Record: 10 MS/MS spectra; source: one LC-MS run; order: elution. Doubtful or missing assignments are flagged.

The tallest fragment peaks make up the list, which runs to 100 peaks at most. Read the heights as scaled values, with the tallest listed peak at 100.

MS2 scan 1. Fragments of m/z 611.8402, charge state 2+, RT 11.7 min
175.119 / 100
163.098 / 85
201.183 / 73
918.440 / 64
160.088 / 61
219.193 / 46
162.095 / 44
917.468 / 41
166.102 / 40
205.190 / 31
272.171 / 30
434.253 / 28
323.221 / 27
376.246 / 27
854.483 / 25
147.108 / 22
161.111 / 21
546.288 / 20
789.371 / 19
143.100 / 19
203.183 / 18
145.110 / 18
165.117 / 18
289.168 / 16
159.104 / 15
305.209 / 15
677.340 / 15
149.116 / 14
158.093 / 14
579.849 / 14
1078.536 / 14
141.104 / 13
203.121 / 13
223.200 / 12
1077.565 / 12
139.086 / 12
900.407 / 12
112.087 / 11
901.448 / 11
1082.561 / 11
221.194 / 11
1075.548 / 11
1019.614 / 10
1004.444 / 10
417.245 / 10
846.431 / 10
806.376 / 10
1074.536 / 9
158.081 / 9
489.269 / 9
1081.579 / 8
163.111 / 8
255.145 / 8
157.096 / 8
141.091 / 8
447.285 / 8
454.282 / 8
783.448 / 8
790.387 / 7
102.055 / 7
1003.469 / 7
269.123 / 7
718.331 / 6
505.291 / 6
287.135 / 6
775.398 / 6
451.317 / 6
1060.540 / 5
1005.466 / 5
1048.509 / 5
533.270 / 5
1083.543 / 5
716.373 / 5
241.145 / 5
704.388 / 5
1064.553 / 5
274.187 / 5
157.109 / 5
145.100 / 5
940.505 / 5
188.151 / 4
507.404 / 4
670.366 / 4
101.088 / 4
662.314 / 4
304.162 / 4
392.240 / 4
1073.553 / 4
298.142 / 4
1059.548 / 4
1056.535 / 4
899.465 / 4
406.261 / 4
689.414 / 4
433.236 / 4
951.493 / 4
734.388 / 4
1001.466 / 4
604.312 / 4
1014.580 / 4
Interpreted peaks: imm(E) at 102.055; imm(R-NH3) at 112.087; y1-H2O at 157.109; y1-NH3 at 158.093; y1 at 175.119; y2-NH3 at 287.135; y2 at 304.162; b1 at 376.246; b2 at 447.285; y4 at 533.270; y5 at 662.314; b4 at 689.414; y6 at 775.398; y7 at 846.431
Best candidate: (+304.21)-AALEQTER at M+1 (confidence 85%)
Calculated mass: 1220.6668 Da; Order not fixed by the main ion series: Q5-T6

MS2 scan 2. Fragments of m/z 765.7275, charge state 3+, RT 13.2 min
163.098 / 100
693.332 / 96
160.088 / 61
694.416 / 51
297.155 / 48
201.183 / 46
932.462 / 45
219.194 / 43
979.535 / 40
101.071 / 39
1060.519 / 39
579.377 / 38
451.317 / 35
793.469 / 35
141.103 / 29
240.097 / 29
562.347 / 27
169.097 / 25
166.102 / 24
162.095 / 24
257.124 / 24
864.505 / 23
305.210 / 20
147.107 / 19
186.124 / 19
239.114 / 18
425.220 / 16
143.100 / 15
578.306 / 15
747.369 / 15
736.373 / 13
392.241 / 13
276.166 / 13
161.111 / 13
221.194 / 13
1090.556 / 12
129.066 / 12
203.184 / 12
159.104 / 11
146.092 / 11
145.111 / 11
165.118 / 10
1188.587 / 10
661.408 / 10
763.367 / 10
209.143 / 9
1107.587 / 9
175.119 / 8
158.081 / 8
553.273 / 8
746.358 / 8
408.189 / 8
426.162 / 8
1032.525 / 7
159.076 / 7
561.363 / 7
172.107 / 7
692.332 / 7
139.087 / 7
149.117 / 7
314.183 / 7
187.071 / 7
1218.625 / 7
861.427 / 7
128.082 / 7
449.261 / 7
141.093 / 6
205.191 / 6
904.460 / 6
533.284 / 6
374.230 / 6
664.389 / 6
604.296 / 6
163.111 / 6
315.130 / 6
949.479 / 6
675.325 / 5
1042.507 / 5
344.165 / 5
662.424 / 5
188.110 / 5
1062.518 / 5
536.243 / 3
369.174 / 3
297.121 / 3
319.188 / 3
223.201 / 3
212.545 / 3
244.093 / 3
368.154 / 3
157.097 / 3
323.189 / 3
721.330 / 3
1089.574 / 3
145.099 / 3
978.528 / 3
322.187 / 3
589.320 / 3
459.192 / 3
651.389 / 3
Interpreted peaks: imm(Q) at 101.071; int. PAQ at 297.155; cleaved tag at 305.210; int. QN(+0.98)A at 315.130; b1 at 392.241; b2 at 449.261; y1 at 451.317; int. PAQQQ at 553.273; y2-H2O at 561.363; y2-NH3 at 562.347; b3 at 578.306; y2 at 579.377; b4-H2O at 675.325; b4 at 693.332; b5-H2O at 746.358; y4 at 793.469; b6 at 861.427; y5 at 864.505; a7 at 904.460; b7 at 932.462; y6 at 979.535; a8 at 1032.525; b8-H2O at 1042.507; b8 at 1060.519; y7-H2O at 1089.574; y7-NH3 at 1090.556; y7 at 1107.587; b9 at 1188.587; y8-NH3 at 1218.625
Best candidate: (+304.21)-SGEDAPAQQQN(+0.98)AVDQK(+304.21) (confidence 99%)
Calculated mass: 2294.1600 Da; Protein match: Vesicle amine transport 1 (A0A3Q1EEF1); Order not fixed by the main ion series: A5-P6, V13-D14

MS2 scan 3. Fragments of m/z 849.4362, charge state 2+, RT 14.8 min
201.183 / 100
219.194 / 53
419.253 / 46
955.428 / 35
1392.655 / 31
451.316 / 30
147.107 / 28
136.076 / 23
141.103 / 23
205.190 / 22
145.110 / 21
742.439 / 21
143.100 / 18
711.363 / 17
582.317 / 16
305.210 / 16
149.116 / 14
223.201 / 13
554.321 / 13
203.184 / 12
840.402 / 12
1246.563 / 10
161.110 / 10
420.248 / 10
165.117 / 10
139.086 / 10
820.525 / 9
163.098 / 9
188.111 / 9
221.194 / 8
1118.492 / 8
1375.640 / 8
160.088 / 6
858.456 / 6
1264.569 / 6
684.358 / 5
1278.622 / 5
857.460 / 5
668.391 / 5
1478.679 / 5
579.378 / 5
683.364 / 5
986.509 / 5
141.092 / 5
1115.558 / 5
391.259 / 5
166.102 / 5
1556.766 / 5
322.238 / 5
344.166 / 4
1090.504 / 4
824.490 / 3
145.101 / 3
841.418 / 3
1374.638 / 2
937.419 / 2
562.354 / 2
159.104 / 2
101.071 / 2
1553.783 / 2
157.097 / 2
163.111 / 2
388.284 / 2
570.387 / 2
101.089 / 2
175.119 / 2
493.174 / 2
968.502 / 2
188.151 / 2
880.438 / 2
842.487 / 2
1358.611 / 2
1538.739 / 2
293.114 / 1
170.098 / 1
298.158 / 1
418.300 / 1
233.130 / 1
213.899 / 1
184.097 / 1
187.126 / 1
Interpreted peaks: imm(Q) at 101.071; imm(Y) at 136.076; cleaved tag at 305.210; a1 at 391.259; b1 at 419.253; y1 at 451.316; a2 at 554.321; y2-NH3 at 562.354; y2 at 579.378; b2 at 582.317; a3 at 683.364; b3 at 711.363; y3 at 742.439; b4 at 840.402; y4 at 857.460; y4 iso1 at 858.456; b5-H2O at 937.419; b5 at 955.428; y5-H2O at 968.502; y5 at 986.509; a6 at 1090.504; y6 at 1115.558; b6 at 1118.492; b7 at 1246.563; y7 at 1278.622
Best candidate: (+304.21)-NYEEDYQK(+304.21) at M+1 (confidence 99%)
Calculated mass: 1695.8565 Da; Order not fixed by the main ion series: none

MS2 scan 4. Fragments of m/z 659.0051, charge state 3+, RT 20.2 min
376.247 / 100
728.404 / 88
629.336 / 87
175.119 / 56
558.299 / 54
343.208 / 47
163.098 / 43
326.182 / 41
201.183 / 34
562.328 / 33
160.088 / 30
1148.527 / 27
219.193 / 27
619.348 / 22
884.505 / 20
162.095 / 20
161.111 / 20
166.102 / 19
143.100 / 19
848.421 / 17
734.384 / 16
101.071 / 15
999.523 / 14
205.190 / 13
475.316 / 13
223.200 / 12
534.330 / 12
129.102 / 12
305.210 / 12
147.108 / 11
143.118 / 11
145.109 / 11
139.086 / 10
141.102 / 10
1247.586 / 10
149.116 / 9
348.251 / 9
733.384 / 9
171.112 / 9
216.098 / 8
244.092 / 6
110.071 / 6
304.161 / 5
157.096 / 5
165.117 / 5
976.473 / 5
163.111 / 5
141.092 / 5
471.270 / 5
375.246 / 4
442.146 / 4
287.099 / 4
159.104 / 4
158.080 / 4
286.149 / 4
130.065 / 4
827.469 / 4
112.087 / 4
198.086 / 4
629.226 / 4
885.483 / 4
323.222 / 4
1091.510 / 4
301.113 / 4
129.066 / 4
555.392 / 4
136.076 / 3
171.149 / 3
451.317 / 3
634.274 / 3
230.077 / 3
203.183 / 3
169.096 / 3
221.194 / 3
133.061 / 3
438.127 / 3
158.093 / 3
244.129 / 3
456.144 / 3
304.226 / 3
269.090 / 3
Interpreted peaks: imm(Q) at 101.071; imm(R-NH3) at 112.087; int. GV-CO at 129.102; int. PA-CO at 141.102; int. VA-CO at 143.118; int. GV at 157.096; y1-NH3 at 158.093; int. PA at 169.096; int. VA at 171.112; y1 at 175.119; int. SQ-H2O at 198.086; int. SQ at 216.098; int. N(+0.98)N at 230.077; int. QD at 244.092; int. GN(+0.98)N at 287.099; int. QDG at 301.113; y3-NH3 at 326.182; y3 at 343.208; a1 at 348.251; b1 at 376.247; y4 at 471.270; a2 at 534.330; y5 at 558.299; b2 at 562.328; b3 at 619.348; y6 at 629.336; y7 at 728.404; b4 at 734.384; y8 at 827.469; b5 at 848.421; y9 at 884.505; b6 at 976.473; y10 at 999.523; b7 at 1091.510; b8 at 1148.527; b9 at 1247.586
Best candidate: (+304.21)-AWGN(+0.98)NQDGVVASQPAR (confidence 70%); or (+304.21)-AWGNN(+0.98)QDGVVASQPAR (confidence 30%)
Protein match: Multifunctional fusion protein (A0A3Q1FBZ5)

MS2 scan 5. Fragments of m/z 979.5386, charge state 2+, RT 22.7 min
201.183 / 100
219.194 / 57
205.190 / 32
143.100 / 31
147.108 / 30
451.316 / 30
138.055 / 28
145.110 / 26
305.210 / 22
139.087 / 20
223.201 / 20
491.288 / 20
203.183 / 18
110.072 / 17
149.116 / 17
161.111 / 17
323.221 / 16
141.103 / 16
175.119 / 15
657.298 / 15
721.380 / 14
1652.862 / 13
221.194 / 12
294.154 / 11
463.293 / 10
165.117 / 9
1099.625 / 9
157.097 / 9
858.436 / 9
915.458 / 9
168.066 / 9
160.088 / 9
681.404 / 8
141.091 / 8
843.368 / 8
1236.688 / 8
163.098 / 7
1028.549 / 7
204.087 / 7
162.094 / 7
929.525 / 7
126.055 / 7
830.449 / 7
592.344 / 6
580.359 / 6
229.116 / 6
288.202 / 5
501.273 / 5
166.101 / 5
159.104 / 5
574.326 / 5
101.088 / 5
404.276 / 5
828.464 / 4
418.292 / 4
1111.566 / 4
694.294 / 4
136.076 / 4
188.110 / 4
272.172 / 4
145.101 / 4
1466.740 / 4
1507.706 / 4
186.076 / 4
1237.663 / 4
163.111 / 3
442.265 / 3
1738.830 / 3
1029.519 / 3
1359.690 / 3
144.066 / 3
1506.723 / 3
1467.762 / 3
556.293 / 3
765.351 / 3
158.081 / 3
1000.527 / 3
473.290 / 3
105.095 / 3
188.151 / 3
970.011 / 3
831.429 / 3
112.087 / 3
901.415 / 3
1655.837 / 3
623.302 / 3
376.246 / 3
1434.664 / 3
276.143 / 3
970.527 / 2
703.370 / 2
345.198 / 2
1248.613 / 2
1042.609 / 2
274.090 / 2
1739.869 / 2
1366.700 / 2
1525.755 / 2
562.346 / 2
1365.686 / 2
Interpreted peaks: imm(H) at 110.072; cleaved tag at 305.210; y1 at 451.316; a1 at 463.293; b1 at 491.288; b7-H2O++ at 556.293; y2-H2O at 562.346; b2-H2O at 574.326; y2 at 580.359; b2 at 592.344; y3 at 681.404; b3-H2O at 703.370; b3 at 721.380; y4 at 828.464; a4 at 830.449; b4 at 858.436; b5 at 915.458; y5 at 929.525; precursor-H2O++ at 970.011; precursor-NH3++ at 970.527; b6 at 1028.549; y6 at 1042.609; y7 at 1099.625; b7-H2O at 1111.566; y8 at 1236.688; b9-H2O at 1359.690
Best candidate: (+304.21)-WTEHGLTFTEK(+304.21) at M+1 (confidence 99%)
Calculated mass: 1956.0566 Da; Protein match: Non-selective voltage-gated ion channel VDAC1 (A0A3Q1FGM4); Order not fixed by the main ion series: none

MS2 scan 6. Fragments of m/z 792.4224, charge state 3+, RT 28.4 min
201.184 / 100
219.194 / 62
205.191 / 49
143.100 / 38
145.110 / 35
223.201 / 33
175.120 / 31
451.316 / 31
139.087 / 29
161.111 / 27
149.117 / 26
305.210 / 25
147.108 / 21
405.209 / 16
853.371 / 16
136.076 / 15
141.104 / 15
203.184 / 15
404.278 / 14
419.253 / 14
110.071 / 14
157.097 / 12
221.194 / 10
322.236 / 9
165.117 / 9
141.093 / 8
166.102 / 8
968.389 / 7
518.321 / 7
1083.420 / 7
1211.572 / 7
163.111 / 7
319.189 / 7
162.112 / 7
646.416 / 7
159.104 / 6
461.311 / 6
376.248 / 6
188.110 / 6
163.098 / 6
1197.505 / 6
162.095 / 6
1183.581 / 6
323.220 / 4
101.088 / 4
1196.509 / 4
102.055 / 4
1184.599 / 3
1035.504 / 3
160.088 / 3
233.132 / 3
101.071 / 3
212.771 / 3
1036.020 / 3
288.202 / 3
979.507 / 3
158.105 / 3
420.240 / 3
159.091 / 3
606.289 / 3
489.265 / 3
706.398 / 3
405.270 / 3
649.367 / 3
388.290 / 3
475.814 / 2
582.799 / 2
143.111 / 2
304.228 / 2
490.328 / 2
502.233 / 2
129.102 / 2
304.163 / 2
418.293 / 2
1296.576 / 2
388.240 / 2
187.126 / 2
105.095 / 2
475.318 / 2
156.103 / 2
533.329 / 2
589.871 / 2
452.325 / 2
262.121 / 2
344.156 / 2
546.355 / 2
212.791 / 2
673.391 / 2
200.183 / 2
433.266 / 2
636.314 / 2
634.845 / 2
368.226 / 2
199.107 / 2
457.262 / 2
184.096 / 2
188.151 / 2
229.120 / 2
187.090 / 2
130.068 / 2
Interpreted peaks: imm(E) at 102.055; y1 at 175.120; y2 at 304.163; cleaved tag at 305.210; y3 at 405.209; b1 at 419.253; b3++ at 475.814; a2 at 490.328; y4-H2O at 502.233; b2 at 518.321; b5++ at 589.871; b6++ at 646.416; y7 at 853.371; y8 at 968.389; y9 at 1083.420; y10 at 1196.509; y10 iso1 at 1197.505
Best candidate: (+304.21)-NVK(+304.21)EVLDDFGEDTER at M+1 (confidence 90%)
Calculated mass: 2373.2273 Da; Order not fixed by the main ion series: E4-V5, F9-D12

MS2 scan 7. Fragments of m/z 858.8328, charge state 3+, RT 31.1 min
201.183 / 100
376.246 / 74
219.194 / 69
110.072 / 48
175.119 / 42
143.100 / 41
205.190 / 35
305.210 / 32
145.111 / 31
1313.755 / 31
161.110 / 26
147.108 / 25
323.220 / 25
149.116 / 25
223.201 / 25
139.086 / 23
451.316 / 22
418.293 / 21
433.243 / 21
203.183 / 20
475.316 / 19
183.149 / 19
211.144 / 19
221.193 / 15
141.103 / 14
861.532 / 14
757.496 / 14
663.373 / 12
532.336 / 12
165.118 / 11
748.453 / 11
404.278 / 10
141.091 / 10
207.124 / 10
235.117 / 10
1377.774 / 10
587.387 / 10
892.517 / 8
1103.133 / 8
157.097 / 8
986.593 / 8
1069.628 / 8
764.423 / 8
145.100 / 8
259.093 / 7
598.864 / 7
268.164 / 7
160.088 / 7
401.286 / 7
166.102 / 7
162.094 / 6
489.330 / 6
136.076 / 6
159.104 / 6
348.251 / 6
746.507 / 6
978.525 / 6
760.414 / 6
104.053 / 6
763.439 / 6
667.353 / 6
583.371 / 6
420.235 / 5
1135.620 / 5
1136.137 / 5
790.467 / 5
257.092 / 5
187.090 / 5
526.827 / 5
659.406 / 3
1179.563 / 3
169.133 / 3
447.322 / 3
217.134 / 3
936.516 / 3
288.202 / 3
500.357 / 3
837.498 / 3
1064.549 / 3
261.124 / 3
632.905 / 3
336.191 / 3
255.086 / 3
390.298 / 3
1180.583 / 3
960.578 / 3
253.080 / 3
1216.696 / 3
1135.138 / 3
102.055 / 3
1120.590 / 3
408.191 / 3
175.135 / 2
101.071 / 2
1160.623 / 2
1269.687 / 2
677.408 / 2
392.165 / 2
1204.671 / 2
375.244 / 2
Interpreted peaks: imm(Q) at 101.071; imm(M) at 104.053; y1 at 175.119; y2 at 288.202; cleaved tag at 305.210; a1 at 348.251; b1 at 376.246; y3 at 401.286; a2 at 447.322; b2 at 475.316; y4 at 500.357; b3 at 532.336; y5 at 587.387; b6++ at 598.864; b4 at 663.373; y7 at 757.496; b5 at 764.423; y9 at 986.593; y10-CH4SO at 1069.628; b16-NH3++ at 1135.138; y11-CH4SO at 1216.696; y12-CH4SO at 1313.755; y12 at 1377.774
Best candidate: (+304.21)-AVGMTK(+304.21)PFM(+15.99)QTGISVLLR at M+1 (confidence 99%)
Calculated mass: 2572.4694 Da; Protein match: Glutamate receptor (A0A3Q1H3Y7); Order not fixed by the main ion series: P7-M9, Q10-T11, G12-I13

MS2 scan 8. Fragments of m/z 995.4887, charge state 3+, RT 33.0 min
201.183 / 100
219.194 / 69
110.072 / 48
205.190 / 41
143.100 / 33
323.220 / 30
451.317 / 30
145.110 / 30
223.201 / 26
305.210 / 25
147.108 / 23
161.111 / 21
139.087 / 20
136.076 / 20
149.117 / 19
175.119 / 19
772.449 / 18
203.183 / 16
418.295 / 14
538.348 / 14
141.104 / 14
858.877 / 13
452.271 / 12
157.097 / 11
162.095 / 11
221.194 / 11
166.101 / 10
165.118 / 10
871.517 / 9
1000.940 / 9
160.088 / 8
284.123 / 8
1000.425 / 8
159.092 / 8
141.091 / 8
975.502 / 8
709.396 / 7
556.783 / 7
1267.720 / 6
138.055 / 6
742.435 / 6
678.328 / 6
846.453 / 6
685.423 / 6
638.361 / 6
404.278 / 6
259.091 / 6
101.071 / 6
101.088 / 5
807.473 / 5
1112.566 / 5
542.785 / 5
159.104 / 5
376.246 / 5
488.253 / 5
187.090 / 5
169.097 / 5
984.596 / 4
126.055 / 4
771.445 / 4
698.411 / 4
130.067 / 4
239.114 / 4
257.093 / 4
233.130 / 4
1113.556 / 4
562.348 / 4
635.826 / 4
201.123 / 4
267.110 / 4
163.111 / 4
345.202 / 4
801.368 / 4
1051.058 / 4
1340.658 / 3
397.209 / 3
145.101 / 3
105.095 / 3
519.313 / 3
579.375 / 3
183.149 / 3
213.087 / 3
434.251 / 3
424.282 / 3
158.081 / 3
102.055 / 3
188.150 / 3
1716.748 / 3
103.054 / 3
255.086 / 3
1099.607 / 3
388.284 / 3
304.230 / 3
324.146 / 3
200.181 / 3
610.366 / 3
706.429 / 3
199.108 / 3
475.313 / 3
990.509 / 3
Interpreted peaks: imm(E) at 102.055; imm(H) at 110.072; imm(W) at 159.092; int. DPA at 284.123; cleaved tag at 305.210; int. PADI at 397.209; a1 at 424.282; y1 at 451.317; b5++ at 488.253; y2 at 538.348; b6++ at 556.783; a2 at 610.366; b2 at 638.361; b8++ at 678.328; y3 at 685.423; b3 at 709.396; y4 at 772.449; b10++ at 801.368; b4 at 846.453; b11++ at 858.877; y5 at 871.517; b5 at 975.502; y6 at 984.596; b14++ at 1000.425; b6 at 1112.566; y9 at 1267.720; b11 at 1716.748
Best candidate: (+304.21)-FWAHEHWGMDDPADIVSFSK(+304.21) at M+1 (confidence 99%)
Calculated mass: 2982.4584 Da; Protein match: 4-aminobutyrate aminotransferase, mitochondrial (A0A3Q1G5L0); Order not fixed by the main ion series: F1-W2, W7-G8, M9-D10, P12-D14

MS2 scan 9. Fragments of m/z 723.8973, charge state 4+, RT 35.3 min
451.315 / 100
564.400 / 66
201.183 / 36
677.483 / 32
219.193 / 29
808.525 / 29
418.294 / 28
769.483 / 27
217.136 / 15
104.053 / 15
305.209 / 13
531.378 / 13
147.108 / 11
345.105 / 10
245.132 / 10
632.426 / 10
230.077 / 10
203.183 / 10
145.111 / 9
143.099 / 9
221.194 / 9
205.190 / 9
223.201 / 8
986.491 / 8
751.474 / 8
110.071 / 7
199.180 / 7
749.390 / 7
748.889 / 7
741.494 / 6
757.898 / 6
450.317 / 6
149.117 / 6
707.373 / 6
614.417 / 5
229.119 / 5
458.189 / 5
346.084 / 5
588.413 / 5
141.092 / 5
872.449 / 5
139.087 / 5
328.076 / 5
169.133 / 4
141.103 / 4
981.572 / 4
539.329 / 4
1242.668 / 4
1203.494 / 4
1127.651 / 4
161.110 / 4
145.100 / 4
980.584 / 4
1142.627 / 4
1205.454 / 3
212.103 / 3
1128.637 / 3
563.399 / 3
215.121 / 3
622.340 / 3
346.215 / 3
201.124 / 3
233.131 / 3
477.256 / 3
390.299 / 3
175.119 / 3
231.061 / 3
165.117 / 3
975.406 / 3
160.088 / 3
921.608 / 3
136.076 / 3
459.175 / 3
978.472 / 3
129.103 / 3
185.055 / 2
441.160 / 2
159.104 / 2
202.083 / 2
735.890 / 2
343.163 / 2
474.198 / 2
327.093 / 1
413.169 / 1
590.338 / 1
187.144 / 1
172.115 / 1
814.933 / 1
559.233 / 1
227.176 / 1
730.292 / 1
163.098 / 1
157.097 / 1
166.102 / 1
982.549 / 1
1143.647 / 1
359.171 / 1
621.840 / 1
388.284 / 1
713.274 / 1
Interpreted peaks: imm(M) at 104.053; imm(H) at 110.071; int. LI-CO at 199.180; int. LD-CO at 201.124; int. DN-CO at 202.083; int. PN at 212.103; int. IM-CO at 217.136; int. LI at 227.176; int. LD at 229.119; int. DN at 230.077; int. IM at 245.132; cleaved tag at 305.209; int. DND at 345.105; int. PNF at 359.171; a1 at 390.299; b1 at 418.294; y1 at 451.315; int. LDND at 458.189; int. PNFN(+0.98) at 474.198; b2 at 531.378; y2 at 564.400; b3-H2O at 614.417; b8++ at 621.840; b3 at 632.426; y3 at 677.483; b10++ at 707.373; a4 at 741.494; b11-H2O++ at 748.889; b11-NH3++ at 749.390; b4-H2O at 751.474; b11++ at 757.898; b4 at 769.483; y4 at 808.525; y5 at 921.608; b6 at 980.584; b15++ at 986.491; b7 at 1127.651; b8 at 1242.668
Best candidate: (+304.21)-IITHPNFN(+0.98)GNTLDNDIMLIK(+304.21) (confidence 80%); or (+304.21)-IITHPN(+0.98)FNGNTLDNDIMLIK(+304.21) (confidence 15%)
Protein match: Trypsin (P00761)

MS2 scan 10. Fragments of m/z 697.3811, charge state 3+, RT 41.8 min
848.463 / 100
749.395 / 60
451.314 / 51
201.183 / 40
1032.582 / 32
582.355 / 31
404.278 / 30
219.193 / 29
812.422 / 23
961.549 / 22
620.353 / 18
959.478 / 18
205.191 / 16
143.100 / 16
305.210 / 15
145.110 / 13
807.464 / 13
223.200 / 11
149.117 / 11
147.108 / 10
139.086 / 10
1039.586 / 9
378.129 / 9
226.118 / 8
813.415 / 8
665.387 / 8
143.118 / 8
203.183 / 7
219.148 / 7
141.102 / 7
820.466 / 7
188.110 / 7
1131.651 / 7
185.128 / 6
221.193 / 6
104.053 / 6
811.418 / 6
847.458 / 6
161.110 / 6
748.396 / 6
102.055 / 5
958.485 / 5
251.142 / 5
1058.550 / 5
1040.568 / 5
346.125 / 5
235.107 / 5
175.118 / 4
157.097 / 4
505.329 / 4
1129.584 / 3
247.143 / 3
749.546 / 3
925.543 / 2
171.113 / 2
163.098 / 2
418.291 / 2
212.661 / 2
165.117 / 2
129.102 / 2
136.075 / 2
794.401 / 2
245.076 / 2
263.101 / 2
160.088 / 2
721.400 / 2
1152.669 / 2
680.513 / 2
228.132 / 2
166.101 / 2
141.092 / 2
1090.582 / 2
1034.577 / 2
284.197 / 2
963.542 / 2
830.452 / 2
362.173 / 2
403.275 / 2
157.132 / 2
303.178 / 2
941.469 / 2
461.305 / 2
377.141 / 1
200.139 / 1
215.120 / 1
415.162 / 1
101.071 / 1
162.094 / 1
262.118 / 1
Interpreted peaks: imm(E) at 102.055; imm(M) at 104.053; int. AV-CO at 143.118; int. IA-CO at 157.132; int. AV at 171.113; int. IA at 185.128; int. VF-CO at 219.148; int. FN(+0.98)-CO at 235.107; int. DE at 245.076; int. VF at 247.143; int. FN(+0.98) at 263.101; int. VIA at 284.197; cleaved tag at 305.210; int. TDE at 346.125; int. FN(+0.98)D at 378.129; b1 at 404.278; y1 at 451.314; b2 at 505.329; y2 at 582.355; b3 at 620.353; a4 at 721.400; b4 at 749.395; y4-H2O at 794.401; a5 at 820.466; b5-H2O at 830.452; b5 at 848.463; y5-H2O at 941.469; y5 at 959.478; b6 at 961.549; b7 at 1032.582; y6 at 1058.550; y7 at 1129.584; b8 at 1131.651
Best candidate: (+304.21)-VTDEVIAVFN(+0.98)DMK(+304.21) (confidence 95%)
Calculated mass: 2089.1227 Da; Order not fixed by the main ion series: F9-D11

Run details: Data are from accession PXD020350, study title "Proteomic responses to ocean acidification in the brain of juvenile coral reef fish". Derived from Acanthochromis polyacanthus. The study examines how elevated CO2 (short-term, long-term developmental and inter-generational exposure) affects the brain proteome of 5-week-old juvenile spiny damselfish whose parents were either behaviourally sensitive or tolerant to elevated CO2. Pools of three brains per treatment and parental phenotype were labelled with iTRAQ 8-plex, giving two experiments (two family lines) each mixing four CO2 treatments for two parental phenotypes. The sample: material: whole brain; time: juvenile, 5 weeks old; extract: protein, tryptic peptides, SCX fractionated; mixed channels: control and elevated CO2 (short-term, long-term, inter-generational) for sensitive and tolerant parental phenotypes. Protein cleavage by trypsin. Spectra from Q Exactive HF.